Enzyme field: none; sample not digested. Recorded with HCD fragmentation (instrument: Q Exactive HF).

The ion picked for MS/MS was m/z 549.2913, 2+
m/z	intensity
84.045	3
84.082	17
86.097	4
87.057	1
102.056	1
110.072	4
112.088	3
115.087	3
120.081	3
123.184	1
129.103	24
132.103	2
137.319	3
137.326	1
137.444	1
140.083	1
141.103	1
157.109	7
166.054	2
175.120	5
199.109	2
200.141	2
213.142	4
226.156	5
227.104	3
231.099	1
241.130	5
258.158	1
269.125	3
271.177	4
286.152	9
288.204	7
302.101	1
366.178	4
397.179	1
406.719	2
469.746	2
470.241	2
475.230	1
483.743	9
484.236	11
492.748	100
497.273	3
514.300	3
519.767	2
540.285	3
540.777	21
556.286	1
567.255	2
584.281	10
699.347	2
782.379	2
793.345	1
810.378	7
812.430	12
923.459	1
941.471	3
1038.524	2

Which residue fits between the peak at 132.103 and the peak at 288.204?
A difference of 156.101 is observed; it matches arginine (R), residue mass 156.101.

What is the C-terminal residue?
That is leucine or isoleucine (L/I).

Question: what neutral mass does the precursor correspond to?
A neutral mass of 1096.568 Da follows from (m/z − 1.00728) × 2.

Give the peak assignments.
540.777 (prec-17(2+)), 812.430 (y7), 584.281 (b5), 483.743 (b8(2+)), 286.152 (b2), 288.204 (y2), 810.378 (b7), 366.178 (b3-17), 86.097 (imm(L/I)), 271.177 (y2-17), 112.088 (imm(R-17)), 269.125 (b2-17), 941.471 (y8), 540.285 (prec-18(2+)), 84.045 (imm(E-18)), 514.300 (y4), 497.273 (y4-17), 567.255 (b5-17), 782.379 (a7), 132.103 (y1), 406.719 (y7(2+)), 470.241 (b4), 102.056 (imm(E)), 475.230 (b8-17(2+)), 87.057 (imm(N)), 258.158 (a2), 397.179 (b7-17(2+)), 793.345 (b7-17), 923.459 (y8-18), 556.286 (a5)

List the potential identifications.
{"REPSNPERL": 0.99}

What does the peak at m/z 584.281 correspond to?
It is b5 at m/z 584.281: the first 5 residues (REPSN), charge 1+.